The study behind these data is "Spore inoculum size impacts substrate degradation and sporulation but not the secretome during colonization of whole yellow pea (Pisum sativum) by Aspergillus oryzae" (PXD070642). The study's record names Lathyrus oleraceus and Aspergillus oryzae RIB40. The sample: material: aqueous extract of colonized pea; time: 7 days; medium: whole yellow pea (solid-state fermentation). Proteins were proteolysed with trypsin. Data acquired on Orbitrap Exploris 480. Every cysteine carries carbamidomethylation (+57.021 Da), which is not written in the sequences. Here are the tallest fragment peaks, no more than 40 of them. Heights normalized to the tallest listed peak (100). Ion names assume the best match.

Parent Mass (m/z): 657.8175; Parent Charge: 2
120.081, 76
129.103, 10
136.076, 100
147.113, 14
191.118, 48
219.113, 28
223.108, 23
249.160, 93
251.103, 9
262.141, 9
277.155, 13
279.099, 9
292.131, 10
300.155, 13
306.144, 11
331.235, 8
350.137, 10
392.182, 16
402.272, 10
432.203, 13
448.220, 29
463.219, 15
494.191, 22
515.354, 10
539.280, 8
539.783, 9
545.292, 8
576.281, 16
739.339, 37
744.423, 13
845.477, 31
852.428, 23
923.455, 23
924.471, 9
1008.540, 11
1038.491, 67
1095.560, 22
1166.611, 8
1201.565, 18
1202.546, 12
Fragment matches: 147.113: y1; 262.141: y2; 448.220: y3; 576.281: y4; 739.339: y5; 852.428: y6; 923.455: y7; 1038.491: y8; 1201.565: y9; 277.155: b2; 392.182: b3; 463.219: b4; 129.103: y1-H2O; 249.160: a2; 251.103: int. YD-CO; 279.099: int. YD; 292.131: int. YQ; 300.155: int. DAL; 350.137: int. YDA; 136.076: immonium Y
Peptide candidates:
#1 LYDALYQWDK, high, 99%
Error: -6.7 ppm
Share of listed intensity explained: 58%
Backbone bonds with an ion: 9 of 9
Observed mass: 1313.620 Da
Peptide ends: one end was not made by the enzyme
Residues whose order the peaks leave open: none